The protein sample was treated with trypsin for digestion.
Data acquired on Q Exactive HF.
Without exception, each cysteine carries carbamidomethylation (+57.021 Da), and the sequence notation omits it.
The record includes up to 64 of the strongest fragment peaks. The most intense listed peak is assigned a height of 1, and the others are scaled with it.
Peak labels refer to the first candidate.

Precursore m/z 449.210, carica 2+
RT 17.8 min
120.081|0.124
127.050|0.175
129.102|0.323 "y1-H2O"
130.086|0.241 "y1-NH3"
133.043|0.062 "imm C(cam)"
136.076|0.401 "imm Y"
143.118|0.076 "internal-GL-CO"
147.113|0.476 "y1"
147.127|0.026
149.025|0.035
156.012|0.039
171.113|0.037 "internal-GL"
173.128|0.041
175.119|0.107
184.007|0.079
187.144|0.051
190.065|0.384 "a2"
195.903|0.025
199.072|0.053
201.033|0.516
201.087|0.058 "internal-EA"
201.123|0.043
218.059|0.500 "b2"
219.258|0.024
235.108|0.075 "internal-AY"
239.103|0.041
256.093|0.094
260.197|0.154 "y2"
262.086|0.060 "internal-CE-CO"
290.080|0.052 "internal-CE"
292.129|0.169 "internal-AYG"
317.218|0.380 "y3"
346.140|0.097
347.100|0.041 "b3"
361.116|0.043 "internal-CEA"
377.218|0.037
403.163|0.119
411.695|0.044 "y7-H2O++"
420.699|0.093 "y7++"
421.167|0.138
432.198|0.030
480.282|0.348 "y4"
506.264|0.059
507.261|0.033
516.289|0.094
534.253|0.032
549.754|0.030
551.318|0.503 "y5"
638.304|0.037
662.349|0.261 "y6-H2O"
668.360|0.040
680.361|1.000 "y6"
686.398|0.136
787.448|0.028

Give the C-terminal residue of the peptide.
Lysine [K].

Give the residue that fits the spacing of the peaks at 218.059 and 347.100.
A difference of 129.041 is observed; it matches glutamate (E), residue mass 129.043.

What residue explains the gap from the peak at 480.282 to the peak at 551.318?
Difference 71.036, in line with alanine (A) (residue mass 71.037).

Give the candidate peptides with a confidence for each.
GCEAYGLK (almost certain, 99%)

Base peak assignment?
Peak at m/z 680.361, assigned y6: the last 6 residues (EAYGLK), charge 1+.

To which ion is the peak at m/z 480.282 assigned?
m/z 480.282 is y4: the last 4 residues (YGLK), charge 1+.